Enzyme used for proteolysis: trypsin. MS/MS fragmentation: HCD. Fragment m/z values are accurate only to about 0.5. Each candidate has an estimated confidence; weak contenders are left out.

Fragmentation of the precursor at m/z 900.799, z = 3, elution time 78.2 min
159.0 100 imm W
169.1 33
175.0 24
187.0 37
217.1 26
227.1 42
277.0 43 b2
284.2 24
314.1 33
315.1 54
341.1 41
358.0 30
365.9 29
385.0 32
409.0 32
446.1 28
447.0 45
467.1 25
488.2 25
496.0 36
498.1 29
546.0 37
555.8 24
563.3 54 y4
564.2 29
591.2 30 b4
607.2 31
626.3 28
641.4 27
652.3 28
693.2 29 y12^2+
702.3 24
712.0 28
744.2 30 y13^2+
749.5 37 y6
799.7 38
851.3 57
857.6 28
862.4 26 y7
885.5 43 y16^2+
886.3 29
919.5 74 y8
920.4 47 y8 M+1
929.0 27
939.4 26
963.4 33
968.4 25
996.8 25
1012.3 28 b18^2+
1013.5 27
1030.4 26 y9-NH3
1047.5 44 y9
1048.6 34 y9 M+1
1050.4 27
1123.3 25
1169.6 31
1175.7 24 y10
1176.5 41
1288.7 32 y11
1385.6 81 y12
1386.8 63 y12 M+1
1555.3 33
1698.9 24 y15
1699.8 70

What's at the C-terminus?
The residue is lysine (K).

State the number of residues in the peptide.
It has 23 residues.

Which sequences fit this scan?
1. EFWQVLQAPDTPLQQGIADYRPK, 98%